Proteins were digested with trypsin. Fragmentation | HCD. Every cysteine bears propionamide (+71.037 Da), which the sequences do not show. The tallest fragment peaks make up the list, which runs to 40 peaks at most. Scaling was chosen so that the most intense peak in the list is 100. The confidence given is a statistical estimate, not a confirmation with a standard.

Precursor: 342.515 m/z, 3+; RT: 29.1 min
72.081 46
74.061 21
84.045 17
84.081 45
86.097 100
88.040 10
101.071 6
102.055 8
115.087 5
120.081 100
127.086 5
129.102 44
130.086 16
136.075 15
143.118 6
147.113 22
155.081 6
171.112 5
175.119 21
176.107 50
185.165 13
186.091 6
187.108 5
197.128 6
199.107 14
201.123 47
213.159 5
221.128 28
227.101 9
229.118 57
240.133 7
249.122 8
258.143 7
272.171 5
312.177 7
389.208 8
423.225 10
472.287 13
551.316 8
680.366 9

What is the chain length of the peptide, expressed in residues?
Length: 8 residues.

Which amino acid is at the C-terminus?
Lysine (K)

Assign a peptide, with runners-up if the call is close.
FTPEKFEK (near certain, 99%)

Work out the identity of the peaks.
ion	m/z
y(1) +K	147.113
y(1)²⁺	74.061
y(3) +FE	423.225
y(4) +K	551.316
y(5) +E	680.366
y(6)²⁺ +P	389.208
b(2) +FT	249.122
y(1)-H2O	129.102
y(1)-NH3	130.086
y(2)-H2O	258.143
a(2)	221.128
imm. E-H2O	84.045
imm. K-NH3	84.081
imm. E	102.055
imm. F	120.081

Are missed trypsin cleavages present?
1: after K5.

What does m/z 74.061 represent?
It is y(1)²⁺ at m/z 74.061: the last residue (K), charge 2+.

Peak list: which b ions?
b2.

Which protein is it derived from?
MIF4G domain-containing protein (PANT1444_LOCUS5558, A0A7S0HFH4, Phaeocystis antarctica), residues 97 to 104.